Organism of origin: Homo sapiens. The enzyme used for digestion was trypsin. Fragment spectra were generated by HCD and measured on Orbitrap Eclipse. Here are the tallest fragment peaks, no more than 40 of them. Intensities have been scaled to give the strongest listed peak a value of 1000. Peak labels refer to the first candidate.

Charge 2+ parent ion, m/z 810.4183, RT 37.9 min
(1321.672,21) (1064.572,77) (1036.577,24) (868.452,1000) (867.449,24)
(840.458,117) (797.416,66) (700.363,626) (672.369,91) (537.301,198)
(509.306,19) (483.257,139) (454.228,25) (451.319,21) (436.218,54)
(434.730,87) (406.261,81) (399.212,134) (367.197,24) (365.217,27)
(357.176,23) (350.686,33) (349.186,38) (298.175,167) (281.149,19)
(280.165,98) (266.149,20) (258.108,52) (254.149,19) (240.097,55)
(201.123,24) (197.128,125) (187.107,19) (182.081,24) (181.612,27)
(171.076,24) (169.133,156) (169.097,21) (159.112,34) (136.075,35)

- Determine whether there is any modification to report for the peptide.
  Yes, namely a TMTpro tag on the N-terminus.

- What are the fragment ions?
  b5 (868.452); b3 (700.363); b2 (537.301); int. PVT (298.175); int. PV-CO (169.133); int. PV (197.128); a5 (840.458); int. PVT-H2O (280.165); a3 (672.369); b1 (406.261); b7 (1064.572); b4 (797.416); immonium Y (136.075); int. SV-CO (159.112); int. PAPV (365.217); a7 (1036.577); y1 (182.081); int. VT (201.123); int. PA (169.097); b10-H2O (1321.672); int. PAP (266.149); a2 (509.306); y2 (281.149); int. SV (187.107)

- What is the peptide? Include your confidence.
  (tmtpro)-TMYPAPVTSSVY
Match confidence: firm, 99%